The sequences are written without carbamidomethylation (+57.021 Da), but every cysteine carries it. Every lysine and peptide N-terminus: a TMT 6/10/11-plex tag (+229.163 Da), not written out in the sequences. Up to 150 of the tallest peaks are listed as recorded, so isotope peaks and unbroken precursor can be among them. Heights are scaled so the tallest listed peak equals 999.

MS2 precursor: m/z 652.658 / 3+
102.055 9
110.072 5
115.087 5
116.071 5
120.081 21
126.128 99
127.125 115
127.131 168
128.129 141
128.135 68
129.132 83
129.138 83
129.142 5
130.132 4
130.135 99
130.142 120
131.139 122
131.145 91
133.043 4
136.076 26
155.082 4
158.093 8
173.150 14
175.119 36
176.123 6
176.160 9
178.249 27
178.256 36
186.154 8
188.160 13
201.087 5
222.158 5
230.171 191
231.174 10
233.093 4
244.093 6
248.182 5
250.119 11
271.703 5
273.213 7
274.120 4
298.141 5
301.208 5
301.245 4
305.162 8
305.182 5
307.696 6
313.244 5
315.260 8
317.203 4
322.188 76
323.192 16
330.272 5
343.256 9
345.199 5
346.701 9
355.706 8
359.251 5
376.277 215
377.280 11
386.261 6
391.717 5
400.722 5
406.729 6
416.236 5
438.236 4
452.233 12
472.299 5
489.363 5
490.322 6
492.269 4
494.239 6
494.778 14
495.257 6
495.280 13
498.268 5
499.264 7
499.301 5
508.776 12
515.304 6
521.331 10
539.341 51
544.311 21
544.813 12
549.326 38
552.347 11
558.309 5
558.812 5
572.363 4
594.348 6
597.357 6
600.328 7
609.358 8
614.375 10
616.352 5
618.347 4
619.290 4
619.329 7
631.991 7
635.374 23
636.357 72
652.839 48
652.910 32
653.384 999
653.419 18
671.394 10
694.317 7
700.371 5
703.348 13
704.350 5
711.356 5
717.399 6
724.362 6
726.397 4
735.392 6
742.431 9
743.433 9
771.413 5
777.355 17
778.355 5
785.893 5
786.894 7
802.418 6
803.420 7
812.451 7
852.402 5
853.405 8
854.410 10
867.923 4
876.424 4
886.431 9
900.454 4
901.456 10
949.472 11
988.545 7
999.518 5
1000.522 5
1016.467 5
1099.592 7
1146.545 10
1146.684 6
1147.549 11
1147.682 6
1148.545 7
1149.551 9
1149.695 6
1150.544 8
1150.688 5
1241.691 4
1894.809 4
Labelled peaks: 230.171 -> intact tag, 127.131 -> reporter ion, 128.129 -> reporter ion, 131.139 -> reporter ion, 130.142 -> reporter ion, 127.125 -> reporter ion, 126.128 -> reporter ion, 130.135 -> reporter ion, 131.145 -> reporter ion, 129.132 -> reporter ion, 129.138 -> reporter ion, 322.188 -> y2, 128.135 -> reporter ion, 175.119 -> y1, 120.081 -> imm(F), 777.355 -> y7-64, 323.192 -> y2+i, 452.233 -> b5(2+), 508.776 -> b6(2+), 231.174 -> intact tag+i, 886.431 -> b5-17, 102.055 -> imm(E), 343.256 -> b1, 315.260 -> a1, 305.162 -> y2-17, 158.093 -> y1-17, 694.317 -> y6, 176.123 -> y1+i, 597.357 -> b3-17, 494.239 -> y4, 307.696 -> b3(2+), 999.518 -> b6-17, 558.812 -> b7(2+)+i, 778.355 -> y7-64+i, 1000.522 -> b6-17+i, 129.142 -> reporter ion, 558.309 -> b7(2+), 876.424 -> y8-64, 726.397 -> b4-17, 130.132 -> reporter ion, 133.043 -> imm(C(cam))
Proposed peptide: LRDECLVM[+15.9949]AEGDFR (almost certain)
Elemental formula: C79[13C]4H135N22[15N]O27S2 | Backbone bonds with an ion: 9 of 13 | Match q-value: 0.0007 | Neutral mass: 1954.952 Da

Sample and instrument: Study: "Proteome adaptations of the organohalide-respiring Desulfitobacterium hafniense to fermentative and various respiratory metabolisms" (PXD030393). Sample organism: Desulfitobacterium hafniense DCB-2. Sample details: strain: DCB-2; material: cells; extract: OFF-Gel peptide fraction; fraction: 01. The proteins had been digested by trypsin. The instrument was Orbitrap Fusion Lumos, and the fragmentation method was HCD.